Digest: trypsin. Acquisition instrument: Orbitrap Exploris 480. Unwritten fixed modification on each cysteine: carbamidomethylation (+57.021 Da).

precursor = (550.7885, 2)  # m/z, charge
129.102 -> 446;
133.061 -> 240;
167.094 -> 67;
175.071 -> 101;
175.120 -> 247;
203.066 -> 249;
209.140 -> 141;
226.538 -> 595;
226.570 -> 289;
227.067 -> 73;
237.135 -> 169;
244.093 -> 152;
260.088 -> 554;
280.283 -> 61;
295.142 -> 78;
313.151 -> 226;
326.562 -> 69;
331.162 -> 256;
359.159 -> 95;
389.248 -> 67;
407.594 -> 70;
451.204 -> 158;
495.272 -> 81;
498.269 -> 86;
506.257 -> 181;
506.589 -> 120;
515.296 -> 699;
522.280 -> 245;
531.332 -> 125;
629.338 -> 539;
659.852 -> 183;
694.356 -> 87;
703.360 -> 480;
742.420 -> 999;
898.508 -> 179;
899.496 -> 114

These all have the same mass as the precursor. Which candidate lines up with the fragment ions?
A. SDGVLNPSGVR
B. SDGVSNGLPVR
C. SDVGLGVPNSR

Candidate A, SDGVLNPSGVR. Compare the matched b and y ions: 8 for A, 6 for B and 6 for C.

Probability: 0.99
Explained peaks: 175.120 is y1; 515.296 is y5; 629.338 is y6; 742.420 is y7; 898.508 is y9; 203.066 is b2; 260.088 is b3; 359.159 is b4; 498.269 is y5-NH3; 175.071 is a2; 331.162 is a4